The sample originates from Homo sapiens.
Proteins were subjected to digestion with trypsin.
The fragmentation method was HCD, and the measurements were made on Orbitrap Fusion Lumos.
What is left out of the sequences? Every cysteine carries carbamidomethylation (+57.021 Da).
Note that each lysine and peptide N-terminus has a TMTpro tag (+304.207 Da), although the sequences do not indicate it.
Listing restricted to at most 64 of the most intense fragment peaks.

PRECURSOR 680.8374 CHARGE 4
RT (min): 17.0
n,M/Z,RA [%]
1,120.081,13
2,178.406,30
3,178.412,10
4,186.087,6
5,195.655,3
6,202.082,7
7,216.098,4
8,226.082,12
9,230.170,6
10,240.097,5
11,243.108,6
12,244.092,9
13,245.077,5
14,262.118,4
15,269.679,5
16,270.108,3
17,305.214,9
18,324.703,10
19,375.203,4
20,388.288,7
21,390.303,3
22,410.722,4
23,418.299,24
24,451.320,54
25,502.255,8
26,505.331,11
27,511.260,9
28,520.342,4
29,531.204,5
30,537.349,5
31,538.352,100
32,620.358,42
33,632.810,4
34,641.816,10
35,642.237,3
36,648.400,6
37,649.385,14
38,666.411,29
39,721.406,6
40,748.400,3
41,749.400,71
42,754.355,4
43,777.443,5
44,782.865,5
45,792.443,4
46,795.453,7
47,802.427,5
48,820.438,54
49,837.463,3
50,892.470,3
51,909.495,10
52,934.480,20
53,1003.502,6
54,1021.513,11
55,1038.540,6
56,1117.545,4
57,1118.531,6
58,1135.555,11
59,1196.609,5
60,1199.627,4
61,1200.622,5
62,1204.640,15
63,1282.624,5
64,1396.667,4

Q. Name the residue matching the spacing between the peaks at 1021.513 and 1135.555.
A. With a residue mass of 114.043, asparagine (N) matches the gap of 114.042.

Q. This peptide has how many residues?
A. 19 amino acid residues.

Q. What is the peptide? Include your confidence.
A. ISDEANSNFNQGTENEQSK (almost certain, 99%)

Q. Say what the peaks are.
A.
y1	451.320
y2	538.352
y2^2	269.679
y3	666.411
y4	795.453
y5	909.495
y6	1038.540
y8	1196.609
b1	418.299
b2	505.331
b3	620.358
b4	749.400
b5	820.438
b6	934.480
b7	1021.513
b8	1135.555
b9	1282.624
b10	1396.667
y2-18	520.342
y3-18	648.400
y3-17	649.385
y3-18^2	324.703
y4-18	777.443
y5-17	892.470
y6-17^2	511.260
b5-18	802.427
b7-18	1003.502
b8-18	1117.545
b8-17	1118.531
a1	390.303
a4	721.406
a5	792.443
internal AN	186.087
internal NS	202.082
internal QS	216.098
internal EN-18	226.082
internal NQ	243.108
internal EN	244.092
internal DE	245.077
internal NF	262.118
immonium F	120.081
whole tag	305.214

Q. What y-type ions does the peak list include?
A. y1, y2, y3, y4, y5, y6 and y8.

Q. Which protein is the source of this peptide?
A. Protein ITPRID2 (ITPRID2, P28290), residues 379 to 397.

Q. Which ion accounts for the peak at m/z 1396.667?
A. m/z 1396.667, ion b10, the first 10 residues (ISDEANSNFN), charge 1+.

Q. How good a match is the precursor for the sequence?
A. Taking 680.8368 as the calculated m/z, the error equals +0.8 ppm.